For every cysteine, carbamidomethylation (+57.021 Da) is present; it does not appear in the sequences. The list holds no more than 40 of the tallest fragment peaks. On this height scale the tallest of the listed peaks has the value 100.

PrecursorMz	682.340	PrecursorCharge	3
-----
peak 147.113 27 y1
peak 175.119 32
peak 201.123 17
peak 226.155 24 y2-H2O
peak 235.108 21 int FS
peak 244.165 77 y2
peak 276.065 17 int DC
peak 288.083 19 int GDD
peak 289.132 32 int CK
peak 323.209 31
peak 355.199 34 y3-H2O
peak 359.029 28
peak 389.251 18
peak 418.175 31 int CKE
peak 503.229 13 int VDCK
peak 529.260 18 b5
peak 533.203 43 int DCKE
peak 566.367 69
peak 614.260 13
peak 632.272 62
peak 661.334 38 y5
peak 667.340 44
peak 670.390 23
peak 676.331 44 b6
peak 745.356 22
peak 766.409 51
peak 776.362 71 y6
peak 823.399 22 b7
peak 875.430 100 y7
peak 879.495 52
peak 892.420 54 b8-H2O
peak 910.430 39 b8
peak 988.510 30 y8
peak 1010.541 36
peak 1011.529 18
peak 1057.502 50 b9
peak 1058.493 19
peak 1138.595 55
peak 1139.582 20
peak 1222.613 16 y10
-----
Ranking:
1. KIGDDFFSFIVDCKEPK, probability 0.99
PTMs: only the fixed ones
Chemical formula: C94H141N21O28S
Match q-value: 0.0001
Neutral mass: 2043.998 Da

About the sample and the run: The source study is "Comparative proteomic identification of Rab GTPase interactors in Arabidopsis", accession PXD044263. Sample from Arabidopsis thaliana. Experimental condition: strain: Col-0; material: roots; treatment: naphthyl acetic acid; dose: 5 µM; time: 3 days after treatment (17 days growth); medium: 0.3x Murashige and Skoog, 1% sucrose, liquid; extract: anti-GFP co-immunoprecipitation of crosslinked microsomes. Protease used: trypsin. Spectrometer: Q Exactive.